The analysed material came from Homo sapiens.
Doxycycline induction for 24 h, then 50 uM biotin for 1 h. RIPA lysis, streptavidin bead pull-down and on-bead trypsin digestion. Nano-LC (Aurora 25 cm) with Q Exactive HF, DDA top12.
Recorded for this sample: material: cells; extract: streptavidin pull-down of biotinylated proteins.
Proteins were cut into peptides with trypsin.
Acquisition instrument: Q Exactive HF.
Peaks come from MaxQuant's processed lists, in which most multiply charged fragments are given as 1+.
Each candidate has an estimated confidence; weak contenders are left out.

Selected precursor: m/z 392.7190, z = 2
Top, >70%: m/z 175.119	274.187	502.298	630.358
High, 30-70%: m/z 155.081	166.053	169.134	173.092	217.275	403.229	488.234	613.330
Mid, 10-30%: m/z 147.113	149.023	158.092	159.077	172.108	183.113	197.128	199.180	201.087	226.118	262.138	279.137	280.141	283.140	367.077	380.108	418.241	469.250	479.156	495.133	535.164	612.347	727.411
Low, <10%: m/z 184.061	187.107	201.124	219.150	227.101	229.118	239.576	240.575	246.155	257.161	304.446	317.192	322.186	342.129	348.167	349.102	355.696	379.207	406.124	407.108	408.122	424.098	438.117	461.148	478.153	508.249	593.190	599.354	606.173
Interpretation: GPQVEVR
Confidence: firm
PTMs: none | Molecular formula: C33H57N11O11 | Explained intensity: 49% | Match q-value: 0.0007 | Source protein: Protein AHNAK2 (AHNAK2, Q8IVF2) | Location: 1263-1269 | Observed mass: 783.423 Da
Annotation:
b2: 155.081
y1-NH3: 158.092
y1: 175.119
internal-VE-CO: 201.124
internal-PQ: 226.118
internal-VE: 229.118
y2-NH3: 257.161
y2: 274.187
b3: 283.140
y6-NH3^2: 355.696
y3: 403.229
y4: 502.298
y5-H2O: 612.347
y5-NH3: 613.330
y5: 630.358
y6: 727.411